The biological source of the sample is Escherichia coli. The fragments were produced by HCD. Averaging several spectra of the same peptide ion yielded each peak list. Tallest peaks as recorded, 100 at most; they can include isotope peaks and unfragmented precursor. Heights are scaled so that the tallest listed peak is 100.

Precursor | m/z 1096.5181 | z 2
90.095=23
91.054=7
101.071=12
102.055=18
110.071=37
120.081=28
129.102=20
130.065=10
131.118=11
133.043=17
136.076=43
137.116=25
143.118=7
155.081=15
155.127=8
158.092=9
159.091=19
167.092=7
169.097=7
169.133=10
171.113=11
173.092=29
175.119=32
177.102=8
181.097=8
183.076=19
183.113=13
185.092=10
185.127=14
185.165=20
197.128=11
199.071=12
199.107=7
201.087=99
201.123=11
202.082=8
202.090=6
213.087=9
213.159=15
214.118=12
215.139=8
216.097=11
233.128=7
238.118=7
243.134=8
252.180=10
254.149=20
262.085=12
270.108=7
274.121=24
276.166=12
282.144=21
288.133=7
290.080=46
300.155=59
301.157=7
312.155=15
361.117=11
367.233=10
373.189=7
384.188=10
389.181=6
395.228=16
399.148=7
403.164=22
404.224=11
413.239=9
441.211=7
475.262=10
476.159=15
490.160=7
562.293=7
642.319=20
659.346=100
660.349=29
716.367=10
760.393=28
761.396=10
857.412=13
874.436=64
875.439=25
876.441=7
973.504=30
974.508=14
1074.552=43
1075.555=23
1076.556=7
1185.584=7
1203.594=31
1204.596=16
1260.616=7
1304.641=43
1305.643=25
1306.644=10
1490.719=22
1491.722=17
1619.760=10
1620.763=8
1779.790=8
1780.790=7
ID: EAVLC[+57.0215]EWTETVNTPSAQTR, probability 0.99
Mods: carbamidomethylation on C5; Chemical formula: C92H146N26O34S; Monoisotopic mass: 2191.0215 Da; Bonds covered: 17 of 18; Organism: Escherichia coli; Order not fixed by the main ion series: E1-A2
Ions assigned:
101.071 imm. Q
102.055 a1
133.043 imm. C(cam)
143.118 int AV-CO
158.092 y1-NH3
159.091 imm. W
171.113 int AV
173.092 a2
175.119 y1
181.097 int TP-H2O
183.076 b2-H2O
183.113 int TV-H2O
185.092 int PS
185.165 int VL-CO
199.107 int TP
201.087 b2
201.123 int TV
202.090 b2 13C
213.159 int VL
214.118 int VN
216.097 int NT
262.085 int C[+57.0215]E-CO
274.121 int LC[+57.0215]
276.166 y2
282.144 b3-H2O
288.133 int WT
290.080 int C[+57.0215]E
300.155 b3
301.157 b3 13C
373.189 int VLC[+57.0215]
384.188 int PSAQ
395.228 b4-H2O
403.164 int LC[+57.0215]E
404.224 y3
413.239 b4
475.262 y4
476.159 int C[+57.0215]EW
562.293 y5
642.319 y6-NH3
659.346 y6
660.349 y6 13C
760.393 y7
761.396 y7 13C
857.412 y8-NH3
874.436 y8
875.439 y8 13C
876.441 y8 13C2
973.504 y9
974.508 y9 13C
1074.552 y10
1075.555 y10 13C
1076.556 y10 13C2
1185.584 y11-H2O
1203.594 y11
1204.596 y11 13C
1304.641 y12
1305.643 y12 13C
1306.644 y12 13C2
1490.719 y13
1491.722 y13 13C
1619.760 y14
1620.763 y14 13C
1779.790 y15
1780.790 y15 13C